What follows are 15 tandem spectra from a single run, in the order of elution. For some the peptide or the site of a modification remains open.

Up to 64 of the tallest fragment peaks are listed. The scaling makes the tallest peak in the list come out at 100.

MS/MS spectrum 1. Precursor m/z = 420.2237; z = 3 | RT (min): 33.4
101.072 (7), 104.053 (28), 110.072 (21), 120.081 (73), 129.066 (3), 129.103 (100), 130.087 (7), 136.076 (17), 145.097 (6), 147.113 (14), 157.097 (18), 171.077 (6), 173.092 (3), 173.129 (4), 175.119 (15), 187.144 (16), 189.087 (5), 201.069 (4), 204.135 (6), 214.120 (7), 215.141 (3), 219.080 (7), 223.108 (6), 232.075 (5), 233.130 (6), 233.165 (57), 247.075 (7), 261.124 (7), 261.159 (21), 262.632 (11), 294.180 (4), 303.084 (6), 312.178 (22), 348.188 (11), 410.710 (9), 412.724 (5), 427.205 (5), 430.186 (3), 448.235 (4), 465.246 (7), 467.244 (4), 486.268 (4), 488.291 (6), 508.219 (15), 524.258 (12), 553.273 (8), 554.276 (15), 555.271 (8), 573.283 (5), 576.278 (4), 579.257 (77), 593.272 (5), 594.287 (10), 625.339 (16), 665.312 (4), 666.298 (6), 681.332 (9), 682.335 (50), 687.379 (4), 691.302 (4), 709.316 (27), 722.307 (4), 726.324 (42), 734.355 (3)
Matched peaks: 147.11 -> y1 +K; 204.14 -> y2 +G; 687.38 -> y7; 412.72 -> y8 2+ +H; 448.24 -> y9 2+ +A; 573.28 -> y11 2+ +SY; 129.10 -> y1-H2O; 130.09 -> y1-NH3; 554.28 -> b5-H2O; 173.13 -> a2; 101.07 -> Imm-Q; 110.07 -> Imm-H; 136.08 -> Imm-Y
Call: ISYAHNVAAQGK
P(correct): 80%
Next best: other (20%)
Observed mass: 1257.649 Da

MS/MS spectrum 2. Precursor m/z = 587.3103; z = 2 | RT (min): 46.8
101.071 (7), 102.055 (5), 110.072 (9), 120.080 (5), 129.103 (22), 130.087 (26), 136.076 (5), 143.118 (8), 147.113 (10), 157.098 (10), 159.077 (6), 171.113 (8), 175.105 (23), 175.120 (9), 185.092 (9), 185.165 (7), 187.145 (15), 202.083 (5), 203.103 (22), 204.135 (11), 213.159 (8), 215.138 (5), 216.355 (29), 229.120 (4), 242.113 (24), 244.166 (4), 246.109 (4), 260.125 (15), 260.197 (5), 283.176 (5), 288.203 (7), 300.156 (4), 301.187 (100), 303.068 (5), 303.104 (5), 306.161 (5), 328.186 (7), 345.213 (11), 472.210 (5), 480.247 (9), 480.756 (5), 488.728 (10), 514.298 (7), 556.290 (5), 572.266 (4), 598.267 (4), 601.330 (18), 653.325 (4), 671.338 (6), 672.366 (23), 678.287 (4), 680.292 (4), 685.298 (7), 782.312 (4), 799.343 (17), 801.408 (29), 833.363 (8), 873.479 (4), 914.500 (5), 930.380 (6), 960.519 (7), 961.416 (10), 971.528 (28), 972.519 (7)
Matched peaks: 147.11 -> y1 +K; 244.17 -> y2 +P; 672.37 -> y5 +WLE; 914.50 -> y7 +IE; 159.08 -> b2 +GT; 260.13 -> b3 +T; 801.41 -> b7; 129.10 -> y1-H2O; 130.09 -> y1-NH3; 242.11 -> b3-H2O; 102.06 -> Imm-E
Call: GTTIEWLEPK
P(correct): 99%
Molecular formula: C54H84N12O17
Error: -1.4 ppm
Share of listed intensity explained: 24%
Observed mass: 1172.606 Da

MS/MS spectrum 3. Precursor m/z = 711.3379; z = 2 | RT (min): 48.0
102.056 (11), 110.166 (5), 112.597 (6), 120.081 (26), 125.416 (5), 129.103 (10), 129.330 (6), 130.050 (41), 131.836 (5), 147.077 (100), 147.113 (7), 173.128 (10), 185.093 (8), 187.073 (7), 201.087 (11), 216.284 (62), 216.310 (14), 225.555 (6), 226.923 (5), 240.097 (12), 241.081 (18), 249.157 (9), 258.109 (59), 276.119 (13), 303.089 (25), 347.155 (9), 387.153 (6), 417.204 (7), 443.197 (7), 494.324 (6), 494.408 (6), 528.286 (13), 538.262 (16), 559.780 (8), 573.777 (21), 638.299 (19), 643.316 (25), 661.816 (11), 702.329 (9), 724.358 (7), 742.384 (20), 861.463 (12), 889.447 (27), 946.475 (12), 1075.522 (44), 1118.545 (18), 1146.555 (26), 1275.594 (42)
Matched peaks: 147.08 -> y1 +Q; 276.12 -> y2 +E; 347.16 -> y3 +A; 528.29 -> b4; 643.32 -> b5 +D; 742.38 -> b6 +V; 889.45 -> b7 +F; 946.48 -> b8 +G; 1075.52 -> b9 +E; 538.26 -> b9 2+; 1146.56 -> b10 +A; 573.78 -> b10 2+; 1275.59 -> b11 +E; 638.30 -> b11 2+; 130.05 -> y1-NH3; 258.11 -> y2-H2O; 861.46 -> a7; 702.33 -> prec-H2O 2+; 187.07 -> internal GE; 201.09 -> internal EA; 387.15 -> internal GEAE; 102.06 -> Imm-E; 120.08 -> Imm-F
Call: RKQN(deam)DVFGEAEQ
P(correct): 90%
Next best: RKQ(deam)NDVFGEAEQ (10%)
Same sequence; the site is what is uncertain.
Molecular formula: C59H92N18O23
Error: +2.1 ppm
Share of listed intensity explained: 67%
Observed mass: 1420.661 Da

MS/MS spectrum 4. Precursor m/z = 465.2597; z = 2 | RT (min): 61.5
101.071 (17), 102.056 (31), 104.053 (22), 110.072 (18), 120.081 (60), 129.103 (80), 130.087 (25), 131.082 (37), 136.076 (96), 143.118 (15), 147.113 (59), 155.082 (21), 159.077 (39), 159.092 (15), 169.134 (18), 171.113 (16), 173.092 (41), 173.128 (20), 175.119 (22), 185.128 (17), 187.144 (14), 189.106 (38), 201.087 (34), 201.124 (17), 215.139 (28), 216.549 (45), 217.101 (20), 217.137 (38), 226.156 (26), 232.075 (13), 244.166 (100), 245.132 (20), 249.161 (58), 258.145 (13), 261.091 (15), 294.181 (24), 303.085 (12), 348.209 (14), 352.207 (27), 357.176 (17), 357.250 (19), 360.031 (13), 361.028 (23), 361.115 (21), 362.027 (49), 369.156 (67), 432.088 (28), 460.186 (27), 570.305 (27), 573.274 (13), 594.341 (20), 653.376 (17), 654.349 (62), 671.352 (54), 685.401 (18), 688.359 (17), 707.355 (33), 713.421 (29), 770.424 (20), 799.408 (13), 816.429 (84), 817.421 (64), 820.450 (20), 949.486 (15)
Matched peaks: 147.11 -> y1 +K; 244.17 -> y2 +P; 357.25 -> y3 +L; 713.42 -> y6 +QEV; 816.43 -> y7 +C; 217.10 -> b2 +IC; 573.27 -> b5 +QEV; 129.10 -> y1-H2O; 130.09 -> y1-NH3; 226.16 -> y2-H2O; 348.21 -> y6-H2O 2+; 799.41 -> y7-NH3; 189.11 -> a2; 357.18 -> internal QEV; 361.12 -> internal CQE; 460.19 -> internal CQEV; 101.07 -> Imm-Q; 102.06 -> Imm-E
Call: ICQEVLPK
P(correct): 99%
Molecular formula: C41H72N10O12S
Error: -0.4 ppm
Share of listed intensity explained: 32%
Observed mass: 928.505 Da

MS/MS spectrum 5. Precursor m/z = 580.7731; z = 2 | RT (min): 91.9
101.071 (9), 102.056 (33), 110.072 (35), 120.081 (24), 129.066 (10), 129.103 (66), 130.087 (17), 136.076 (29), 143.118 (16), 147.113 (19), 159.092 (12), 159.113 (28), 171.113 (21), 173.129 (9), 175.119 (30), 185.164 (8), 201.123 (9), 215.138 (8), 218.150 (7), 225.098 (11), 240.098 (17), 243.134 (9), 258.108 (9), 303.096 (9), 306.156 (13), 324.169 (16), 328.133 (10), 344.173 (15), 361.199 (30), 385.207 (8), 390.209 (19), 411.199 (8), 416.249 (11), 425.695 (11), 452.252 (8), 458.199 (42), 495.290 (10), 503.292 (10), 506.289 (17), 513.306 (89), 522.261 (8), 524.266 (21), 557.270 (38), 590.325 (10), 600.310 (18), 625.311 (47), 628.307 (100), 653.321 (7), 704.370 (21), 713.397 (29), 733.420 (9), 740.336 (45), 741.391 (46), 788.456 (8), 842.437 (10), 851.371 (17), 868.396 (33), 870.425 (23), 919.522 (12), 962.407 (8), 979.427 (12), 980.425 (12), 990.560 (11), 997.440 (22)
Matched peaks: nothing assigned
Call: not identified
Observed mass: 1159.532 Da

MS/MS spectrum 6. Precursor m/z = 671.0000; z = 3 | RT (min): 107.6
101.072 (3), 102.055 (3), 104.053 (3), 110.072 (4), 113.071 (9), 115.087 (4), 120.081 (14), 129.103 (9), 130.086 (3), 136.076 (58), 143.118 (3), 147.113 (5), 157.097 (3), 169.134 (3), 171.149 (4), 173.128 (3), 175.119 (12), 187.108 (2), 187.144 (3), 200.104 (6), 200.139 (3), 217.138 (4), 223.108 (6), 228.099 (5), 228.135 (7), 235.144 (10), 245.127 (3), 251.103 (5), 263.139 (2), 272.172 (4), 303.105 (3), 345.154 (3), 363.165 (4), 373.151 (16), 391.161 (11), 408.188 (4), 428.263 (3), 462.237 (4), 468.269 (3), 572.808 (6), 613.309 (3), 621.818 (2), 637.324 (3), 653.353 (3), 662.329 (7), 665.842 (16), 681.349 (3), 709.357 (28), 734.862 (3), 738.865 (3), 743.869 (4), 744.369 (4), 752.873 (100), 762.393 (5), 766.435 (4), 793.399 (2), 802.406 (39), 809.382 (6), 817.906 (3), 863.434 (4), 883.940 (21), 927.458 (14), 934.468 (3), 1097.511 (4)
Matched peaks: 175.12 -> y1 +R; 572.81 -> y11 2+; 637.32 -> y12 2+ +E; 665.84 -> y13 2+ +G; 709.36 -> y14 2+ +S; 752.87 -> y15 2+ +S; 802.41 -> y16 2+ +V; 883.94 -> y17 2+ +Y; 927.46 -> y18 2+ +S; 245.13 -> b2 +R(cit)S; 408.19 -> b3 +Y; 468.27 -> y4-NH3; 766.44 -> y8-NH3; 743.87 -> y15-H2O 2+; 793.40 -> y16-H2O 2+; 228.10 -> b2-NH3; 391.16 -> b3-NH3; 129.10 -> internal VG-CO; 157.10 -> internal VG; 187.11 -> internal VS; 223.11 -> internal SY-CO; 228.14 -> internal GGL; 235.14 -> internal YV-CO; 251.10 -> internal SY; 263.14 -> internal YV; 102.06 -> Imm-E; 104.05 -> Imm-M; 136.08 -> Imm-Y; 744.37 -> y15-H2O 2+ M+1
Call: R(cit)SYVSSGEMMVGGLAPGRR
P(correct): 90%
Molecular formula: C83H139N27O27S2
Error: +0.3 ppm
Share of listed intensity explained: 71%
Observed mass: 2009.978 Da

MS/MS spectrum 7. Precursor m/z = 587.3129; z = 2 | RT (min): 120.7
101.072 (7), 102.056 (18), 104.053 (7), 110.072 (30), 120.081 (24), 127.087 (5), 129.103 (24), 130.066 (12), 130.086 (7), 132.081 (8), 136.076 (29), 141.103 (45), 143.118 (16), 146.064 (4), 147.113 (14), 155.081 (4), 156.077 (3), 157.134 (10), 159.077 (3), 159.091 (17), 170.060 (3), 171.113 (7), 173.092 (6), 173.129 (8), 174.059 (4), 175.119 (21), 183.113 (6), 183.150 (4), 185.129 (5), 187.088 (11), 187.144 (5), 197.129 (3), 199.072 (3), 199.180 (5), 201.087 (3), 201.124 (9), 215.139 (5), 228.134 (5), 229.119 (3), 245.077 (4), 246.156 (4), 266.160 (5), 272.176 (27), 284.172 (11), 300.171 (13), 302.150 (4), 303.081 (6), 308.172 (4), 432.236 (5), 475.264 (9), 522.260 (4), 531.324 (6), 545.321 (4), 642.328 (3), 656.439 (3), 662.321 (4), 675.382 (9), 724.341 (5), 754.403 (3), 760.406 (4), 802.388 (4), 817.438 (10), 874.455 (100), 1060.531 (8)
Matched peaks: 175.12 -> y1 +R; 246.16 -> y2 +A; 432.24 -> y3 +W; 545.32 -> y4 +L; 760.41 -> y6 +SQ; 817.44 -> y7 +G; 874.46 -> y8 +G; 1060.53 -> y9 +W; 300.17 -> b2 +LW; 522.26 -> y9-NH3 2+; 272.18 -> a2; 101.07 -> Imm-Q; 159.09 -> Imm-W
Call: LWGGSQLWAR
P(correct): 99%
Molecular formula: C55H80N16O13
Error: +1.8 ppm
Share of listed intensity explained: 34%
Observed mass: 1172.611 Da

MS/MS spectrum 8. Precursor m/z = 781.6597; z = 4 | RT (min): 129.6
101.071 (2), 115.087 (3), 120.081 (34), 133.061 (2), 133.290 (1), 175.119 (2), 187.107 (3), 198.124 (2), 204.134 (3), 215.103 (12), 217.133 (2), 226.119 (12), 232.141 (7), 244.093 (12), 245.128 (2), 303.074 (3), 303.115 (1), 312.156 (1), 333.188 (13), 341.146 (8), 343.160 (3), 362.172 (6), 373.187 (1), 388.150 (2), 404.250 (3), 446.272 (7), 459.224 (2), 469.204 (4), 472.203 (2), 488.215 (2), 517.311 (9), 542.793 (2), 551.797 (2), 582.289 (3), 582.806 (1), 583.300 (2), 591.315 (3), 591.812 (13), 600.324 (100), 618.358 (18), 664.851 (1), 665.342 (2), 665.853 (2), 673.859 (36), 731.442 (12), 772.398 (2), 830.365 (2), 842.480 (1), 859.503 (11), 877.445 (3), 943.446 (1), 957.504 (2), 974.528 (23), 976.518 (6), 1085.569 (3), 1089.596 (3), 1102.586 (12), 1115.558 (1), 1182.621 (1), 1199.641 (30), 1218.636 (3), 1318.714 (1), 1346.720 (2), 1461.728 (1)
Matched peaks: nothing assigned
Call: unidentified
Observed mass: 3122.610 Da

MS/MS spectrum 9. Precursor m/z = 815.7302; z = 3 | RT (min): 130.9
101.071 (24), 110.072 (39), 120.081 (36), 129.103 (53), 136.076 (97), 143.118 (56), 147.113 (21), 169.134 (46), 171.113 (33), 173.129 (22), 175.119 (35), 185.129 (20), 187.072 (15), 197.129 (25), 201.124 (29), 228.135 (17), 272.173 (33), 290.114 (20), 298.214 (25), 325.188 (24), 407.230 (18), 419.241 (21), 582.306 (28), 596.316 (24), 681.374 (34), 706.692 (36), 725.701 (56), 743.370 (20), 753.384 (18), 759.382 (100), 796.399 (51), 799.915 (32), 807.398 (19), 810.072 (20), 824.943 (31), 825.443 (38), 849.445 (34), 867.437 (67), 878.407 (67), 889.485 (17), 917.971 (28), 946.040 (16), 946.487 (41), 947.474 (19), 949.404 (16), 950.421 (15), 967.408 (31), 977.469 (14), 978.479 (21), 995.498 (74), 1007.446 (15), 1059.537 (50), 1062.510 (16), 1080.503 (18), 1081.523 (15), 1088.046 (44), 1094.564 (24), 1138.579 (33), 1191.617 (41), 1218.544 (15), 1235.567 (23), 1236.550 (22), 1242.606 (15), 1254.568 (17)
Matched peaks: 175.12 -> y1 +R; 272.17 -> y2 +P; 419.24 -> y3 +F; 582.31 -> y4 +Y; 681.37 -> y5 +V; 796.40 -> y6 +D; 867.44 -> y7 +A; 995.50 -> y8 +Q; 1094.56 -> y9 +V; 1191.62 -> y10 +P; 596.32 -> y10 2+; 967.41 -> b9; 1080.50 -> b10 +L; 1254.57 -> b12 +SS; 978.48 -> y8-NH3; 949.40 -> b9-H2O; 1236.55 -> b12-H2O; 201.12 -> a2; 325.19 -> internal PVQ; 101.07 -> Imm-Q; 110.07 -> Imm-H; 120.08 -> Imm-F; 136.08 -> Imm-Y
Call: LDDGHLN(deam)NSLSSPVQADVYFPR
P(correct): 45%
Next best: LDDGHLNN(deam)SLSSPVQADVYFPR (45%)
Same sequence; the site is what is uncertain.
Observed mass: 2444.169 Da

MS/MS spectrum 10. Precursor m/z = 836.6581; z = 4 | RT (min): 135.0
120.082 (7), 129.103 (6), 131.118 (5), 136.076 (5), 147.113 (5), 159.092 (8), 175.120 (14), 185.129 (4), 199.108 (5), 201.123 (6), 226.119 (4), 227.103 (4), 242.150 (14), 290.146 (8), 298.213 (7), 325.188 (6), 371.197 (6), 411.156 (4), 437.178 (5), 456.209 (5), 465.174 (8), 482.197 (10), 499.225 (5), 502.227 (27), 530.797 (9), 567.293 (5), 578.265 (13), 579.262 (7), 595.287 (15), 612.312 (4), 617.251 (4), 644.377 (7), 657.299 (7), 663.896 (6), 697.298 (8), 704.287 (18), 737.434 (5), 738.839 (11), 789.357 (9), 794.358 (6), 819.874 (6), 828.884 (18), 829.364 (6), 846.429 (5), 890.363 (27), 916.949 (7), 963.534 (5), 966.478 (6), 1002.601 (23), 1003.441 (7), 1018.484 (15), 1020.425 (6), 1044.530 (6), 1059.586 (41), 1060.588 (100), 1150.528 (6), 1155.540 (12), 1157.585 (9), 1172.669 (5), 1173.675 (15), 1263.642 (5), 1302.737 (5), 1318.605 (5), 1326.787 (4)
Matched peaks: 147.11 -> y1 +K; 916.95 -> y16 2+; 966.48 -> y17 2+ +V; 1044.53 -> y19 2+ +GV; 1157.59 -> y21 2+ +PE; 129.10 -> y1-H2O; 226.12 -> b3-H2O; 456.21 -> b5-H2O
Call: AATTEPETTQPEGVVVN(deam)GREEEQTAEEILSK
P(correct): 55%
Next best: other (45%)
Observed mass: 3342.603 Da

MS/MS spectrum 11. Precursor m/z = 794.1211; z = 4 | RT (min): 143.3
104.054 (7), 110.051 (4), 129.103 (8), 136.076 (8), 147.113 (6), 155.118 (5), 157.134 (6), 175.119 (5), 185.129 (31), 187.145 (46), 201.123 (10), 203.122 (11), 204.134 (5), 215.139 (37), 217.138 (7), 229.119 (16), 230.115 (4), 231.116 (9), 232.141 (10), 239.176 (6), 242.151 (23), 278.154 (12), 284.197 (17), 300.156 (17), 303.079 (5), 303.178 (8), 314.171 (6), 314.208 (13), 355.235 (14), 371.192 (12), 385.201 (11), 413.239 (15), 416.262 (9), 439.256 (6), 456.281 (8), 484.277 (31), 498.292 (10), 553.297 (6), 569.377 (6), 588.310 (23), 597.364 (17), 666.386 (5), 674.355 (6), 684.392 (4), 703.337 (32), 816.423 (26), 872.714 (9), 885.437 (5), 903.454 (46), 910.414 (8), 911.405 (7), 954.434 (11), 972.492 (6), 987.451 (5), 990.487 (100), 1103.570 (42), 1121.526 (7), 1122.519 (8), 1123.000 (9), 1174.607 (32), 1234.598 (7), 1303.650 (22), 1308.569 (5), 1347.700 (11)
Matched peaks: 147.11 -> y1 +K; 278.15 -> y2 +M; 885.44 -> y7; 1122.52 -> y19 2+; 1308.57 -> y22 2+ +DEQ; 872.71 -> y22 3+; 910.41 -> y23 3+ +L; 215.14 -> b2 +TL; 314.21 -> b3 +V; 129.10 -> y1-H2O; 187.15 -> a2; 104.05 -> Imm-M
Call: TLVMLDEQGEQLDRVEEGMN(deam)HINQDMK
P(correct): 50%
Next best: TLVMLDEQGEQLDRVEEGMNHIN(deam)QDMK (10%); TLVMLDEQGEQ(deam)LDRVEEGMNHINQDMK (10%); other (30%)
Same sequence; the site is what is uncertain.
Observed mass: 3172.455 Da

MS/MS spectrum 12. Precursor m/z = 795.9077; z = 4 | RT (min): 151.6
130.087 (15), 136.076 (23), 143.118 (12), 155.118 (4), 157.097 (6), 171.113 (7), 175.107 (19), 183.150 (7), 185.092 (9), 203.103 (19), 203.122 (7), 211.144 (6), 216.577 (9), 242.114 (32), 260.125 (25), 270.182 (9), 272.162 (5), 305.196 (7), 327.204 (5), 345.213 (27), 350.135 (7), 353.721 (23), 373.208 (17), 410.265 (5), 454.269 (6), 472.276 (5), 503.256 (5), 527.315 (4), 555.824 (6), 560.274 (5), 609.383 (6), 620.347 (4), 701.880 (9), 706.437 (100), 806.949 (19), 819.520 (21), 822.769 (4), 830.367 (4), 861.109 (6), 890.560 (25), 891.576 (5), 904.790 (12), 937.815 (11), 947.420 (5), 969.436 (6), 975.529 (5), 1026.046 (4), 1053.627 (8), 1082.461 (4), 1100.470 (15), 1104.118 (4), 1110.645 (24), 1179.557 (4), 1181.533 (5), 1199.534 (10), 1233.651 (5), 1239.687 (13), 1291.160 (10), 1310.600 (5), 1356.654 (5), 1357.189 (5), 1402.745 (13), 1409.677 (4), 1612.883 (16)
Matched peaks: nothing assigned
Call: none found
Observed mass: 3179.602 Da

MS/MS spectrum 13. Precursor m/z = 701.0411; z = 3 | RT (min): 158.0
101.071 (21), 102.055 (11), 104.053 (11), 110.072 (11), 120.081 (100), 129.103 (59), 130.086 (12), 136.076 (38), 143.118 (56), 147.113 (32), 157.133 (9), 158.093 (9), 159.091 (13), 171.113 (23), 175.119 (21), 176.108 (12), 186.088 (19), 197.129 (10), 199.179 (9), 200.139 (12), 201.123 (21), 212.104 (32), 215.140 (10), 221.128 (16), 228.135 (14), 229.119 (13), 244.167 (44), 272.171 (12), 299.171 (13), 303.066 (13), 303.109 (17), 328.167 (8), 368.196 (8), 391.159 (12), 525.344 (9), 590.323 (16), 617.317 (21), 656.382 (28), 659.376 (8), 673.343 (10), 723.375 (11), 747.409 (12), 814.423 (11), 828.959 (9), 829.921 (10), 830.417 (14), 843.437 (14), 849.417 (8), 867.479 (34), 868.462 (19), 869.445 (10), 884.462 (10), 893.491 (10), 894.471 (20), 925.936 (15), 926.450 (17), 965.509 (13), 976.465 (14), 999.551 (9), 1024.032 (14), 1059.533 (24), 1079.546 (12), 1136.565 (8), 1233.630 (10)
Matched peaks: 147.11 -> y1 +K; 244.17 -> y2 +P; 747.41 -> y6; 894.47 -> y7 +F; 965.51 -> y8 +A; 1079.55 -> y9 +N; 1136.57 -> y10 +G; 1233.63 -> y11 +P; 617.32 -> y11 2+; 525.34 -> b5; 656.38 -> b6 +M; 867.48 -> b8 +PN; 129.10 -> y1-H2O; 130.09 -> y1-NH3; 328.17 -> internal PVM; 391.16 -> internal FDQ; 101.07 -> Imm-Q; 104.05 -> Imm-M; 120.08 -> Imm-F
Call: KLSPVMPNPGNAFDQFLPK at M+1
P(correct): 99%
Molecular formula: C97H150N24O26S
Share of listed intensity explained: 41%
Observed mass: 2100.101 Da (M+1 peak)

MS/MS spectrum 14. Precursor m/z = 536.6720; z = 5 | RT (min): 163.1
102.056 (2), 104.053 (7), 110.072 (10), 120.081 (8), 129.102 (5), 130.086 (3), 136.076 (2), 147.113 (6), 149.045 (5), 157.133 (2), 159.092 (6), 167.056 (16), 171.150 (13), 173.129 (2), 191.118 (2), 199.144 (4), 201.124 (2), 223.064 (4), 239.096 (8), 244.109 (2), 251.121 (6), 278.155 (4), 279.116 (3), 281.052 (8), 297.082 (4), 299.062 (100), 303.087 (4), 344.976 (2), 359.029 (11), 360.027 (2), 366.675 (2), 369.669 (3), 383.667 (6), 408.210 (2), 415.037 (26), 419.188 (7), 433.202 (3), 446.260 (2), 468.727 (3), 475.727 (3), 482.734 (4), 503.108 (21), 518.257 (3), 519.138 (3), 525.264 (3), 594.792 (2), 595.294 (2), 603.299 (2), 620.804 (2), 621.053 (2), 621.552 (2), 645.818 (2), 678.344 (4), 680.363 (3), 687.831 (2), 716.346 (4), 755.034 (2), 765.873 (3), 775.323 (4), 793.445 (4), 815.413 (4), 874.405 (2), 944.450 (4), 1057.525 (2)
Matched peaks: 147.11 -> y1 +K; 278.16 -> y2 +M; 678.34 -> y6; 815.41 -> y7 +H; 408.21 -> y7 2+; 944.45 -> y8 +E; 1057.53 -> y9 +L; 594.79 -> y10 2+ +M; 687.83 -> y11 2+ +W; 716.35 -> y12 2+ +G; 765.87 -> y13 2+ +V; 199.14 -> b2 +VV; 482.73 -> b9 2+; 518.26 -> b10 2+ +A; 129.10 -> y1-H2O; 130.09 -> y1-NH3; 171.15 -> a2; 102.06 -> Imm-E; 104.05 -> Imm-M; 110.07 -> Imm-H; 120.08 -> Imm-F; 159.09 -> Imm-W; 595.29 -> y10 2+ M+1
Call: VVAFHESGHALVGWMLEHTEAVMK at M+1
P(correct): 99%
Molecular formula: C121H184N32O33S2
Share of listed intensity explained: 26%
Observed mass: 2678.324 Da (M+1 peak)

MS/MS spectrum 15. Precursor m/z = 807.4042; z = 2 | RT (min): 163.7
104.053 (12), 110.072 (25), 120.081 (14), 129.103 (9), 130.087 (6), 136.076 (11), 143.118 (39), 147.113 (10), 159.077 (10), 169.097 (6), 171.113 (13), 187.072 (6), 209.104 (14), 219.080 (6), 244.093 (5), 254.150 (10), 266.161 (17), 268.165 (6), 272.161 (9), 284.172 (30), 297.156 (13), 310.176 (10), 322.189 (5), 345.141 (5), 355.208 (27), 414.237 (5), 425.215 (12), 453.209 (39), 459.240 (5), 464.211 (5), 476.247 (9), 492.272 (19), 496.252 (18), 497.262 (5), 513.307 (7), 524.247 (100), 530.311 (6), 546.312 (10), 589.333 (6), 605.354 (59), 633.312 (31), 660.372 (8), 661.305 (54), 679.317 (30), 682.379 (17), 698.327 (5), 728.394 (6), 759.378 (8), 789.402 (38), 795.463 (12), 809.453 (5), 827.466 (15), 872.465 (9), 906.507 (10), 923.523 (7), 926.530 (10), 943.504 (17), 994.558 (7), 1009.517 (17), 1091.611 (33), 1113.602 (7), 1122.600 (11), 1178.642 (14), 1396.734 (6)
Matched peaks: 147.11 -> y1 +K; 476.25 -> y4 +NNT; 589.33 -> y5 +I; 660.37 -> y6 +A; 906.51 -> y8 +VF; 1009.52 -> y9 +C; 1122.60 -> y10 +L; 159.08 -> b2 +TG; 345.14 -> b4 +EG; 129.10 -> y1-H2O; 130.09 -> y1-NH3; 496.25 -> y9-H2O 2+; 120.08 -> Imm-F
Call: TGEGFLCVFAINNTK
P(correct): 90%
Molecular formula: C72H112N18O22S
Error: +1.2 ppm
Share of listed intensity explained: 13%
Observed mass: 1612.794 Da

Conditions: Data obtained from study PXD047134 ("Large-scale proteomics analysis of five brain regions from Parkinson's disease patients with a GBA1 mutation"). Source species: Homo sapiens. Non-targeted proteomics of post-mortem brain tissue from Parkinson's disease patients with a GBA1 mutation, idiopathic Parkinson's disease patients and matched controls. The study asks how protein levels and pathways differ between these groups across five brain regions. Digested with trypsin. MS instrument: Q Exactive HF | fragmentation: HCD.